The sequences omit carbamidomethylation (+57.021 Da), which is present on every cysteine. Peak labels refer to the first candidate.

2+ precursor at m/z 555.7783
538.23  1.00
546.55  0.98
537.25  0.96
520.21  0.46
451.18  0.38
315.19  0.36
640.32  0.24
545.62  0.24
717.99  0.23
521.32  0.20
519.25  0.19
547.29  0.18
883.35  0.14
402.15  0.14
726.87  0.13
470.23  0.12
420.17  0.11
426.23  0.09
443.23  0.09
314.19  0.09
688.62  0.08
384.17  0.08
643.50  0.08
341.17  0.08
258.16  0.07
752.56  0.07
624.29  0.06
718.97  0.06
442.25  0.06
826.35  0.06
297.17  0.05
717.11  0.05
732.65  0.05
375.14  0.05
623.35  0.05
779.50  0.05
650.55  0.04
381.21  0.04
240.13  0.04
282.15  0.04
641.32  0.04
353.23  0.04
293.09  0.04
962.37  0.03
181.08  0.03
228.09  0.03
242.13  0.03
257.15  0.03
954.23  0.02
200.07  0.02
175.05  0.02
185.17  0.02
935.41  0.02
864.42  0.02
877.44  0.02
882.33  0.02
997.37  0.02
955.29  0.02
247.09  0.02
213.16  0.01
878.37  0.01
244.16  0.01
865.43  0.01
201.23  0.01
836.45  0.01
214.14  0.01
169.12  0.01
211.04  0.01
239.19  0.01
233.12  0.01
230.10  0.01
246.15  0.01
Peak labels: {"y1": 181.08, "a2": 200.07, "b2": 228.09, "a3": 257.15, "y2": 341.17, "y7^2": 442.25, "a4": 443.23, "y3": 470.23, "prec-H2O^2": 546.55, "b6-NH3": 624.29, "y5": 640.32, "y6": 826.35, "y7": 883.35}
Matches:
#1 INGWAVECR(+6.02) [80%]
Measured neutral mass: 1109.542 Da

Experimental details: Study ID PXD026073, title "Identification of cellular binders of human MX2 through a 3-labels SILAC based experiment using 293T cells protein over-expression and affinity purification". The sample is from Homo sapiens. Protease used: trypsin. Data were collected on LTQ Orbitrap Velos. MS2 resolution: low (0.5 m/z tolerance).